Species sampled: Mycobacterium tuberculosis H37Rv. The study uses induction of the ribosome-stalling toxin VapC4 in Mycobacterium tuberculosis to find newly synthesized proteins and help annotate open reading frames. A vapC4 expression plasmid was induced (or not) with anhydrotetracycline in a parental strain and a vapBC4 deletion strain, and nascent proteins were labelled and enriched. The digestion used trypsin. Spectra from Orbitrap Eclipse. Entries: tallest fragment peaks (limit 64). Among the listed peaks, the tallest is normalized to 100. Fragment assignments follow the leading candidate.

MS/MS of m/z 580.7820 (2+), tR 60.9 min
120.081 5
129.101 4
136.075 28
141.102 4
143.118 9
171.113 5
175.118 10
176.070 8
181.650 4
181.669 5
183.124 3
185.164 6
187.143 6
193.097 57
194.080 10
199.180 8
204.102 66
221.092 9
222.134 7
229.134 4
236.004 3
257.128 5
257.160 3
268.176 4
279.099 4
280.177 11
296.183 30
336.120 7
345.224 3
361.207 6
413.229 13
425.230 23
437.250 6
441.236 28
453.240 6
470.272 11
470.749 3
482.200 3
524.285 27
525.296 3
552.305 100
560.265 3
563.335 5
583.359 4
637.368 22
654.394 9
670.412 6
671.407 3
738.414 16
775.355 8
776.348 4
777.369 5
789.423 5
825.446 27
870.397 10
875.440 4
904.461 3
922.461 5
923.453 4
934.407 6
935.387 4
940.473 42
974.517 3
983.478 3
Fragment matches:
| m/z | ion |
|---|---|
| 175.118 | y1 |
| 437.250 | y3 |
| 524.285 | y4 |
| 637.368 | y5 |
| 738.414 | y6 |
| 825.446 | y7 |
| 413.229 | y7++ |
| 940.473 | y8 |
| 221.092 | b2 |
| 336.120 | b3 |
| 257.160 | y2-NH3 |
| 922.461 | y8-H2O |
| 923.453 | y8-NH3 |
| 193.097 | a2 |
| 136.075 | Y immonium |
Assignment: GYDSTLSYVR (0.99)
Modified residues: none; Calculated mass: 1159.5510 Da; Share of listed intensity explained: 36%; Precursor neutral mass: 1159.549 Da; Order not shown by the fragments: G1-Y2, Y8-V9